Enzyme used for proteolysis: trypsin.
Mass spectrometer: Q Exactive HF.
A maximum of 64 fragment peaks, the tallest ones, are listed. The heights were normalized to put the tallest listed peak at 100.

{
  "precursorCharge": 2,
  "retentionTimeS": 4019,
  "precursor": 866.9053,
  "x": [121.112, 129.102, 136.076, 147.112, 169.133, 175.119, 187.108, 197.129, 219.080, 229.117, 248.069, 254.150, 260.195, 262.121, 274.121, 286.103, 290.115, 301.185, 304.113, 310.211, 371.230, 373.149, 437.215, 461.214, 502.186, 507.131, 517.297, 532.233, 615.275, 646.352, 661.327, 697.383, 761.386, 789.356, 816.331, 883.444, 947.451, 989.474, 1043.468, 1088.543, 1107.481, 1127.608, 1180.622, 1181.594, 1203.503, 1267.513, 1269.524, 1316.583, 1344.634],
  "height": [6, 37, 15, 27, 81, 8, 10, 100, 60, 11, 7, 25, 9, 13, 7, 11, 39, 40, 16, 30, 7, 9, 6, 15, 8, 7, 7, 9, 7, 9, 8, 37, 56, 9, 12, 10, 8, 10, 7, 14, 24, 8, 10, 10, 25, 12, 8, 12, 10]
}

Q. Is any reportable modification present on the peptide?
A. Yes, this peptide carries carbamidomethylation on C6, carbamidomethylation on C7 and oxidation on M11.

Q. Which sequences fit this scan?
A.
* GVPVIC(+57.02)C(+57.02)GEPM(+15.99)QELK, 99%

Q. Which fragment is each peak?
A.
761.386  y6+
129.102  a2+
697.383  y6-CH4SO+
310.211  internal PVI
147.112  y1+
254.150  b3+
1107.481  y9+
1267.513  y10+
260.195  y2+
947.451  y8+
371.230  y3-H2O+
517.297  y4+
507.131  internal C(+57.02)C(+57.02)GE

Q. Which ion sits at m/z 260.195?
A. m/z 260.195 represents y2+, namely the last 2 residues (LK), charge 1+.

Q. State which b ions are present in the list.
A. b3.

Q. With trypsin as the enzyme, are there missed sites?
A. It has none.

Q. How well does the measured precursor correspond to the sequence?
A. The error is -1.9 ppm relative to the theoretical m/z of 866.9070.